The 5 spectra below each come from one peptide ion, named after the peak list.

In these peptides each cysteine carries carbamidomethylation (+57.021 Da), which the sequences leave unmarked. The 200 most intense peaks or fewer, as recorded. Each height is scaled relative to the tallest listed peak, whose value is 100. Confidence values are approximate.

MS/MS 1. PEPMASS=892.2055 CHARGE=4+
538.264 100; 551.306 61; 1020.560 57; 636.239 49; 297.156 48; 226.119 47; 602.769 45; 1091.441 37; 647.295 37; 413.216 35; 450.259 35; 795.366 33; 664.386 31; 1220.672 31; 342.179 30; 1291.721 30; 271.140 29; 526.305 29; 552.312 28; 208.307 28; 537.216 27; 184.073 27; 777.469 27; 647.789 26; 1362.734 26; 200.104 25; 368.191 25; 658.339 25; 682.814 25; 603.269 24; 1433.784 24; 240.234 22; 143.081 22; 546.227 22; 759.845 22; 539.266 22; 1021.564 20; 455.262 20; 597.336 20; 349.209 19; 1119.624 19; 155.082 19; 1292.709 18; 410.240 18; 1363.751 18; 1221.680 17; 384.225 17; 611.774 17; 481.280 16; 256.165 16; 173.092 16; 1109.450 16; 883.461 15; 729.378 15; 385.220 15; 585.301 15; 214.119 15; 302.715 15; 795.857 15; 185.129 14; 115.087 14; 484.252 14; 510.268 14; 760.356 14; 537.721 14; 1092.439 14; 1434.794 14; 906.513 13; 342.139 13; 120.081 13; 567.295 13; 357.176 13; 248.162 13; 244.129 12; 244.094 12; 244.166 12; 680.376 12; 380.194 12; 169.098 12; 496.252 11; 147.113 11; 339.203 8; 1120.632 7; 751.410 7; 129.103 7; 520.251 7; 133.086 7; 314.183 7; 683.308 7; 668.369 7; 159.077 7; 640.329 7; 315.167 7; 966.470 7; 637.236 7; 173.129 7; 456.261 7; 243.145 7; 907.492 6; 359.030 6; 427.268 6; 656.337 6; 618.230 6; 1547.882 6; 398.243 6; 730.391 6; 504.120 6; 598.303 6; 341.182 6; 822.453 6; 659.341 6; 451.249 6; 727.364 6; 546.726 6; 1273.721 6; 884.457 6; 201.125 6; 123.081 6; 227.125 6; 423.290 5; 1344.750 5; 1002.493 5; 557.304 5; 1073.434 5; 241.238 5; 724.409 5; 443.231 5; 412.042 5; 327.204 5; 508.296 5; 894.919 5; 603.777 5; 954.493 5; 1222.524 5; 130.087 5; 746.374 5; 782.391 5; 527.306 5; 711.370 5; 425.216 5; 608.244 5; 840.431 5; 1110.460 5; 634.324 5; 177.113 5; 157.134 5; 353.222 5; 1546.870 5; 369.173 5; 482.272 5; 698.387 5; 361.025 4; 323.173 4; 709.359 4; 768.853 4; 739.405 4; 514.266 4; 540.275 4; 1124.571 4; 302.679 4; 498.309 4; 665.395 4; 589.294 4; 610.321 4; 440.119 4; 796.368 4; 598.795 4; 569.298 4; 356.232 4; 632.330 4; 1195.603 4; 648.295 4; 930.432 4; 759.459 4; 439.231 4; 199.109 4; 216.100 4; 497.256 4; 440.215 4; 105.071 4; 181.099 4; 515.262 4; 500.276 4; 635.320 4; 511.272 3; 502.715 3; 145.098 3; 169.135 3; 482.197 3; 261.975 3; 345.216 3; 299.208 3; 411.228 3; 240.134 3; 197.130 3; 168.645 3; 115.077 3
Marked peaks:
- 147.11: y1
- 248.16: y2
- 349.21: y3
- 450.26: y4
- 551.31: y5
- 664.39: y6
- 777.47: y7
- 906.51: y8
- 1020.56: y9
- 1119.62: y10
- 1220.67: y11
- 1291.72: y12
- 1362.73: y13
- 1433.78: y14
- 1546.87: y15
- 159.08: b2
- 216.10: b3
- 440.12: b5
- 636.24: b7
- 1109.45: b12
- 1222.52: b13
- 129.10: y1-H2O
- 130.09: y1-NH3
- 759.46: y7-H2O
- 1273.72: y12-H2O
- 1344.75: y13-H2O
- 342.14: b5-H3PO4
- 538.26: b7-H3PO4
- 618.23: b7-H2O
- 1091.44: b12-H2O
- 1124.57: b13-H3PO4
- 1195.60: b14-H3PO4
- 608.24: a7
- 200.10: internal AAG
- 214.12: internal AAA
- 226.12: internal AAT-H2O
- 244.13: internal AAT
- 256.17: internal IAA
- 271.14: internal AAAG
- 297.16: internal TVN-H2O
- 315.17: internal TVN
- 327.20: internal IAAA
- 357.18: internal NEL
- 227.13: internal AAT-H2O isotope
- 539.27: b7-H3PO4 isotope
- 552.31: y5 isotope
- 665.40: y6 isotope
- 1021.56: y9 isotope
- 1092.44: b12-H2O isotope
- 1110.46: b12 isotope
- 1120.63: y10 isotope
- 1221.68: y11 isotope
- 1434.79: y14 isotope
- 1547.88: y15 isotope
Best candidate: SAGGS(+79.97)PVPTSTSIAAATAAAGAAALAAATVNELLTTTTK [0.85]; else something else [0.15]
Chemical formula: C148H254N41O58P; Monoisotopic mass: 3564.7924 Da; Precursor neutral mass: 3564.793 Da

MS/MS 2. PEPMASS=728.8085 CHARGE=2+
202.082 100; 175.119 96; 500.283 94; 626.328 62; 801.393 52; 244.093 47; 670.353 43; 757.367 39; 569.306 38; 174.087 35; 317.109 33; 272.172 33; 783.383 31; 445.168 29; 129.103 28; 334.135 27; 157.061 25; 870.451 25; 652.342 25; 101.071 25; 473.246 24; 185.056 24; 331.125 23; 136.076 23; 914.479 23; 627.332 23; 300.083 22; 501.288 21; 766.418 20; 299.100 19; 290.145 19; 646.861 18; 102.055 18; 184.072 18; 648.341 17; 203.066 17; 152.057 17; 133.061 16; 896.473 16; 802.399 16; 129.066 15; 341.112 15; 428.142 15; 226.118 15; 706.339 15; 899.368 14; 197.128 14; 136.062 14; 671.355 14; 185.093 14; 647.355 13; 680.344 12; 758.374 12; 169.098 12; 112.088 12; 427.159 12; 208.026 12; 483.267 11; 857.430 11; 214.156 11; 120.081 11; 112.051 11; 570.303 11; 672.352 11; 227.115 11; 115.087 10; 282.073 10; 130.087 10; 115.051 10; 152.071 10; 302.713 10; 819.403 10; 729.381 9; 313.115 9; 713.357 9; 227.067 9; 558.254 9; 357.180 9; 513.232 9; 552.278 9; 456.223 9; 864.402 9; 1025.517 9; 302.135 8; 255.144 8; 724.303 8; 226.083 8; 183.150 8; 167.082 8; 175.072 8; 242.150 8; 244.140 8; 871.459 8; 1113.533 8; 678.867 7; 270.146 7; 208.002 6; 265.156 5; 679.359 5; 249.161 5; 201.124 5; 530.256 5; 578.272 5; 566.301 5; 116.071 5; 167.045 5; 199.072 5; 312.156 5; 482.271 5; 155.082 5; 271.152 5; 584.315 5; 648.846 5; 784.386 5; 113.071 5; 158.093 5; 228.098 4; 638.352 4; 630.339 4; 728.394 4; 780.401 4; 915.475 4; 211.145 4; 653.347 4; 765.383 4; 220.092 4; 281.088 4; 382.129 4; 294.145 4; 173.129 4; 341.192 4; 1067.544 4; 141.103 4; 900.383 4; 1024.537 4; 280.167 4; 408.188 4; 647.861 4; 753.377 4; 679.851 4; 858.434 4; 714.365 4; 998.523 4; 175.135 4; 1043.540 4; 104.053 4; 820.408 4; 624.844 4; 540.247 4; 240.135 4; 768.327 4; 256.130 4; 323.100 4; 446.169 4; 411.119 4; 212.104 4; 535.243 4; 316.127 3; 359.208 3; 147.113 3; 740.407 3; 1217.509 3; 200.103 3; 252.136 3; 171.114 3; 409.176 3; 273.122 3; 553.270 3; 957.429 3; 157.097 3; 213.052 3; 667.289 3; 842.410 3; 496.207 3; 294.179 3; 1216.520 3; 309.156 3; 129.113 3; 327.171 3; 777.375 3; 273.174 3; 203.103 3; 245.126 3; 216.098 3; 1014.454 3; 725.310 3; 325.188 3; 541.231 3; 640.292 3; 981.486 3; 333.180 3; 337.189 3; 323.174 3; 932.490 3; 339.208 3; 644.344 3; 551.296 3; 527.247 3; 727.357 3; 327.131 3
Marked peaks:
- 175.12: y1
- 290.15: y2
- 500.28: y4
- 768.33: y6
- 899.37: y7
- 202.08: b2
- 317.11: b3
- 445.17: b4
- 558.25: b5
- 158.09: y1-NH3
- 273.12: y2-NH3
- 482.27: y4-H2O
- 569.31: y5-H3PO4
- 670.35: y6-H3PO4
- 801.39: y7-H3PO4
- 914.48: y8-H3PO4
- 184.07: b2-H2O
- 185.06: b2-NH3
- 299.10: b3-H2O
- 300.08: b3-NH3
- 427.16: b4-H2O
- 428.14: b4-NH3
- 540.25: b5-H2O
- 541.23: b5-NH3
- 174.09: a2
- 530.26: a5
- 313.12: internal SDQ-H2O
- 331.13: internal SDQ
- 101.07: imm(Q)
- 104.05: imm(M)
- 112.09: imm(R-NH3)
- 129.11: imm(R)
- 446.17: b4 isotope
- 501.29: y4 isotope
- 671.36: y6-H3PO4 isotope
- 672.35: y6-H3PO4 2nd isotope
- 802.40: y7-H3PO4 isotope
- 915.48: y8-H3PO4 isotope
Best candidate: NSDQIMTS(+79.97)PLDR [0.98]
Chemical formula: C55H94N17O25PS; Monoisotopic mass: 1455.6065 Da; Precursor neutral mass: 1455.602 Da

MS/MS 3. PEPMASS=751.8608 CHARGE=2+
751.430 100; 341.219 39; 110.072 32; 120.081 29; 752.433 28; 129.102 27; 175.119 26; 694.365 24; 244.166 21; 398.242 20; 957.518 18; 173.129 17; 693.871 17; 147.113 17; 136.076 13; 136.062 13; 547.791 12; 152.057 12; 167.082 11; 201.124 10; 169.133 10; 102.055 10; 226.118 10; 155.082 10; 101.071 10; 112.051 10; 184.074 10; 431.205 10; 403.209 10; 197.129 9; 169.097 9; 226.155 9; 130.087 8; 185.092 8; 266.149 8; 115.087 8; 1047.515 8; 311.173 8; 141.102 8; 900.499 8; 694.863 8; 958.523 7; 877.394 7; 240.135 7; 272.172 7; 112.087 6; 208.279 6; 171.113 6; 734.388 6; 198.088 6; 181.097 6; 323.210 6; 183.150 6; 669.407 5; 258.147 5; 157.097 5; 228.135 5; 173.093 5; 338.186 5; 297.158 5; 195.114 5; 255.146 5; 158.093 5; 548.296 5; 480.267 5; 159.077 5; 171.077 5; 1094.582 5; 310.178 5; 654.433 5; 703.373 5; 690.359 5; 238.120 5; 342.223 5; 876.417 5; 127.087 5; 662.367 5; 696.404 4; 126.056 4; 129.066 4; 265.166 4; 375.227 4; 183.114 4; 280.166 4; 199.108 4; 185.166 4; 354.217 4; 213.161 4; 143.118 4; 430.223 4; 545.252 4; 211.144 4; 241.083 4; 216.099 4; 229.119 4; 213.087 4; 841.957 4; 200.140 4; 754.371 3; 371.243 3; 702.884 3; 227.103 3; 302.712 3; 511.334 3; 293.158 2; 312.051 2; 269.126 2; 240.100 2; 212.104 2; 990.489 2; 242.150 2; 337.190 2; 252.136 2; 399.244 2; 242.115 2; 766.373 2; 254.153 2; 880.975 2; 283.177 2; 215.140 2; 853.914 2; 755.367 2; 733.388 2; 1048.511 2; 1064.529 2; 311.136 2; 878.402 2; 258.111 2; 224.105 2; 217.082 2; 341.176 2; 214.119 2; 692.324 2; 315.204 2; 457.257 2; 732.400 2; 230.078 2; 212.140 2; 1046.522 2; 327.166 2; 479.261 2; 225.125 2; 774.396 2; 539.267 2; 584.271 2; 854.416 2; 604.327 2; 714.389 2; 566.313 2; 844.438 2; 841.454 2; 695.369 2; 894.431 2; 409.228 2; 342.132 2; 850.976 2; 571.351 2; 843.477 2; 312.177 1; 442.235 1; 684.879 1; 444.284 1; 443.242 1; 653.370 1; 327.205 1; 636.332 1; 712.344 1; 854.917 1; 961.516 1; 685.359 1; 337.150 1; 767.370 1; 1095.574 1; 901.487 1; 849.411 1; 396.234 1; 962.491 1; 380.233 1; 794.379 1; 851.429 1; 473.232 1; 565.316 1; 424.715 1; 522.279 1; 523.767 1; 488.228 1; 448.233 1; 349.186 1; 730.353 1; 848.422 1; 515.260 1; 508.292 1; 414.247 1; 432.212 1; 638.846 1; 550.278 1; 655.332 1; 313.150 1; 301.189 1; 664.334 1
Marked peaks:
- 147.11: y1
- 244.17: y2
- 341.22: y3
- 398.24: y4
- 696.40: y7
- 843.48: y8
- 900.50: y9
- 957.52: y10
- 479.26: y10²⁺
- 1094.58: y11
- 547.79: y11²⁺
- 604.33: y12²⁺
- 129.10: y1-H2O
- 130.09: y1-NH3
- 226.16: y2-H2O
- 323.21: y3-H2O
- 380.23: y4-H2O
- 442.24: y9-NH3²⁺
- 638.85: y13-H3PO4²⁺
- 198.09: b2-H3PO4
- 311.17: b3-H3PO4
- 448.23: b4-H3PO4
- 766.37: b8-H3PO4
- 894.43: b9-H3PO4
- 1064.53: b11-H3PO4
- 101.07: a1
- 702.88: prec-H3PO4²⁺
- 252.14: internal GPP
- 110.07: imm(H)
- 120.08: imm(F)
- 312.18: b3-H3PO4 isotope
- 342.22: y3 isotope
- 399.24: y4 isotope
- 548.30: y11²⁺ isotope
- 767.37: b8-H3PO4 isotope
- 958.52: y10 isotope
Best candidate: QS(+79.97)IHGGFGQLGPPK [0.99]
Chemical formula: C64H100N19O21P; Monoisotopic mass: 1501.7079 Da; Precursor neutral mass: 1501.707 Da

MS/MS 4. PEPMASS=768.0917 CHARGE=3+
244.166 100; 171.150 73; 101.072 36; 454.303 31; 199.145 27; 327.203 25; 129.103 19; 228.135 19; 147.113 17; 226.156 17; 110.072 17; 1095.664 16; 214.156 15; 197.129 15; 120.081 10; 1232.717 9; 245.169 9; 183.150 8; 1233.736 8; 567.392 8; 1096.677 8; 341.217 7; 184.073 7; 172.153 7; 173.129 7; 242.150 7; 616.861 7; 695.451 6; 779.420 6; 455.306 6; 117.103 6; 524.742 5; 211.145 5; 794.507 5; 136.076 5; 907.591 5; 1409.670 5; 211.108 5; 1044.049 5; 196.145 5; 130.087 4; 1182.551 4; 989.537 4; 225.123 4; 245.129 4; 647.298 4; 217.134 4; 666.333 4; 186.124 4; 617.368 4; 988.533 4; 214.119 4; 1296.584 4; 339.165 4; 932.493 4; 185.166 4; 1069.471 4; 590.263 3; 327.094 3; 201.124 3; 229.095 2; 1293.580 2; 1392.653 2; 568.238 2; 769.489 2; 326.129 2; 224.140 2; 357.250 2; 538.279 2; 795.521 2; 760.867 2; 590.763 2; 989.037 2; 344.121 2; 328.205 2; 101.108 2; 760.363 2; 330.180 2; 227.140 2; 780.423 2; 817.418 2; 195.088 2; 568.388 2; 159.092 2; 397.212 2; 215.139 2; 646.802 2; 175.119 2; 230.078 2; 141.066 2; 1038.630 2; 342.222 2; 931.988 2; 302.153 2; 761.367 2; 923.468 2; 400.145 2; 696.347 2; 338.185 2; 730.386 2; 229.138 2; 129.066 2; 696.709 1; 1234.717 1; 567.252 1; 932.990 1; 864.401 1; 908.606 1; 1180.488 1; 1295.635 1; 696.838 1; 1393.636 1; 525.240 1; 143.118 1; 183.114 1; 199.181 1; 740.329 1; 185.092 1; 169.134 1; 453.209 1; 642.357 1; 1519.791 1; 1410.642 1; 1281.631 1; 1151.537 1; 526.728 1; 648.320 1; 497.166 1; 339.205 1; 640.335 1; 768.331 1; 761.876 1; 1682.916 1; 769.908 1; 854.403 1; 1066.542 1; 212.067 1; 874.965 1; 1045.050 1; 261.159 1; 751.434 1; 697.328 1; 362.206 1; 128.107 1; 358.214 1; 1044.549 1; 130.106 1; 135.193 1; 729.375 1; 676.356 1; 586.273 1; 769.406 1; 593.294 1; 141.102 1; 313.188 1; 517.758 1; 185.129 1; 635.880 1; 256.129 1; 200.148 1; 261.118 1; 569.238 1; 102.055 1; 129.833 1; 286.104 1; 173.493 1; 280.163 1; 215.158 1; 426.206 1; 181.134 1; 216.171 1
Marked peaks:
- 147.11: y1
- 244.17: y2
- 357.25: y3
- 454.30: y4
- 567.39: y5
- 695.45: y6
- 794.51: y7
- 907.59: y8
- 1038.63: y9
- 1095.66: y10
- 1232.72: y11
- 616.86: y11²⁺
- 874.97: y16²⁺
- 931.99: y17²⁺
- 988.53: y18²⁺
- 199.15: b2
- 327.20: b3
- 129.10: y1-H2O
- 130.09: y1-NH3
- 226.16: y2-H2O
- 227.14: y2-NH3
- 751.43: y14-H2O²⁺
- 923.47: y17-NH3²⁺
- 1044.05: y19-NH3²⁺
- 181.13: b2-H2O
- 171.15: a2
- 173.13: internal TV-CO
- 183.11: internal TV-H2O
- 183.15: internal LP-CO
- 195.09: internal HG
- 201.12: internal TV
- 211.15: internal LP
- 214.16: internal QL-CO
- 228.14: internal VQ
- 229.10: internal NN
- 230.08: internal ND
- 242.15: internal QL
- 302.15: internal GML
- 326.13: internal HGM
- 338.19: internal TVH
- 339.21: internal QLP
- 341.22: internal VQL
- 344.12: internal NND
- 101.07: imm(Q)
- 101.11: imm(K)
- 110.07: imm(H)
- 130.11: y1-H2O isotope
- 172.15: a2 isotope
- 200.15: b2 isotope
- 215.16: internal QL-CO isotope
- 229.14: internal VQ isotope
- 245.17: y2 isotope
- 328.21: b3 isotope
- 342.22: internal VQL isotope
- 455.31: y4 isotope
- 617.37: y11²⁺ isotope
- 989.04: y18²⁺ isotope
- 989.54: y18²⁺ 2nd isotope
- 1044.55: y19-NH3²⁺ isotope
- 1045.05: y19-NH3²⁺ 2nd isotope
- 1096.68: y10 isotope
Best candidate: VVQLNNDSTVHGMLVQLPLPK [0.99]
Chemical formula: C102H172N28O30S; Monoisotopic mass: 2301.2515 Da; Precursor neutral mass: 2301.253 Da

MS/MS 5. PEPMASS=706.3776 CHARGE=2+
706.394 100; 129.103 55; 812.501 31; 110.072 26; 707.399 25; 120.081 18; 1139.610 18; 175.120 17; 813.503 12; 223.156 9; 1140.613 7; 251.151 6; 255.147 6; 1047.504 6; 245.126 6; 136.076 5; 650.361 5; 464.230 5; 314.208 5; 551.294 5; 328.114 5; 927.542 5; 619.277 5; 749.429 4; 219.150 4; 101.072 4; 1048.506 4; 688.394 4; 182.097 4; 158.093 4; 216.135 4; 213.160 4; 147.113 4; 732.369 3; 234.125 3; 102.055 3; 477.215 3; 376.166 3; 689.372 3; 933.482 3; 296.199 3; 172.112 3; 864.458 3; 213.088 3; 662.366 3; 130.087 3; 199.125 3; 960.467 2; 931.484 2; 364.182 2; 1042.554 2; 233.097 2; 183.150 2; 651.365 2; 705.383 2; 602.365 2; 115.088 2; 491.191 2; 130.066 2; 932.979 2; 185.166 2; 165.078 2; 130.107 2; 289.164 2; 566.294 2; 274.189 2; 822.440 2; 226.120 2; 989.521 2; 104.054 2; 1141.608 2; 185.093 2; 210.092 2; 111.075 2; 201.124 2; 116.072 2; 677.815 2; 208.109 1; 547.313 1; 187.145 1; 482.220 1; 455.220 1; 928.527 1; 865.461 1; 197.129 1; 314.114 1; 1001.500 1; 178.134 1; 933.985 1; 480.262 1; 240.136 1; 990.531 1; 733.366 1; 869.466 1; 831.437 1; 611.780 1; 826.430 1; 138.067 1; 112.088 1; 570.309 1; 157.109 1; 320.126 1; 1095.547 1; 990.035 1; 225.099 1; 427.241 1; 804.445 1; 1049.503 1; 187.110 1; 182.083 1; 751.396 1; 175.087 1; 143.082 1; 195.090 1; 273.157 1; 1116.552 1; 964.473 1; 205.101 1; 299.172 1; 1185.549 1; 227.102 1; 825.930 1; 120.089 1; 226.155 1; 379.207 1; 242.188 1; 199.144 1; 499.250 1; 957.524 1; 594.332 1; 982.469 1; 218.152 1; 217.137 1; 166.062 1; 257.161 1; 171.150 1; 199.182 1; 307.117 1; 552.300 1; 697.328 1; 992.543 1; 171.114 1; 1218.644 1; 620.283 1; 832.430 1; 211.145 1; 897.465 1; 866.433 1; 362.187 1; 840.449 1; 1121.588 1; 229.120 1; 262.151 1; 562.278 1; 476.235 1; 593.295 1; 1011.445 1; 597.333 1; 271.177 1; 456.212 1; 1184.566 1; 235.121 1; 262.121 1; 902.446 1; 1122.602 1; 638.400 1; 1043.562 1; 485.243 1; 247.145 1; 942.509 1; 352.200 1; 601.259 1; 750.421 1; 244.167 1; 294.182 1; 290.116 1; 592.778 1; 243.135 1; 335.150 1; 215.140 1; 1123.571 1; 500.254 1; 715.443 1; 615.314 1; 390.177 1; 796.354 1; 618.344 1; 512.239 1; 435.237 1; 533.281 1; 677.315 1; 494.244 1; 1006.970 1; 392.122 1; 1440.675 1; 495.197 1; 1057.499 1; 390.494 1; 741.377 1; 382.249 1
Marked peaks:
- 175.12: y1
- 274.19: y2
- 602.37: y5
- 715.44: y6
- 812.50: y7
- 1042.55: y9
- 1139.61: y10
- 570.31: y10²⁺
- 273.16: b3
- 485.24: b5
- 157.11: y1-H2O
- 158.09: y1-NH3
- 257.16: y2-NH3
- 255.15: b3-H2O
- 352.20: b4-H2O
- 328.11: internal PDD
- 456.21: internal KPDD
- 101.07: imm(Q)
- 112.09: imm(R-NH3)
- 813.50: y7 isotope
- 1043.56: y9 isotope
- 1140.61: y10 isotope
- 1141.61: y10 2nd isotope
Best candidate: GSKPDDPLSQIVR [0.99]
Chemical formula: C60H102N18O21; Monoisotopic mass: 1410.7467 Da; Precursor neutral mass: 1410.741 Da

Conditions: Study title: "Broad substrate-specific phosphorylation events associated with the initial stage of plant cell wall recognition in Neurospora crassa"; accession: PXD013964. Derived from Neurospora crassa. The protease used was trypsin. MS used: Q Exactive.